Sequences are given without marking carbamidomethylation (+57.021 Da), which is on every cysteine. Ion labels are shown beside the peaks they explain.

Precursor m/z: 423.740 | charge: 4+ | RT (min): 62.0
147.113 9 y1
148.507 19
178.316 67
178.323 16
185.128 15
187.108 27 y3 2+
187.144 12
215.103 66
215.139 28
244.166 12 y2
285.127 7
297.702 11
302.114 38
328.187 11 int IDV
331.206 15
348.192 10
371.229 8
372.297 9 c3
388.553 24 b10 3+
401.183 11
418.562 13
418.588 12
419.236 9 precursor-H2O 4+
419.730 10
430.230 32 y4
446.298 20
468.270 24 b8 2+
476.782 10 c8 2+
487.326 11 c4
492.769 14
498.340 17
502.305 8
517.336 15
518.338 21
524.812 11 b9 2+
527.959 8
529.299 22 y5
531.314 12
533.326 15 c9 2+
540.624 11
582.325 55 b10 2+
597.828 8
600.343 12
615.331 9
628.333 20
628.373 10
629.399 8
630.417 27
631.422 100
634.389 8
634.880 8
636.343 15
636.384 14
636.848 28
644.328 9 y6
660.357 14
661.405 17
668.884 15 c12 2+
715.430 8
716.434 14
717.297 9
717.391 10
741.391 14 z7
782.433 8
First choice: KLLDHSLQIDVGEPK
Probability correct: 99%
Explained intensity: 28%
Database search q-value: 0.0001

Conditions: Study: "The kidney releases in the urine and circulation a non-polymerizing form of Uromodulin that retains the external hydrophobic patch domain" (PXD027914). The sample: organism: Homo sapiens; method: Orbitrap Fusion Lumos, trypsin digest, EThcD. Proteins were subjected to digestion with trypsin. The data were collected using EThcD fragmentation.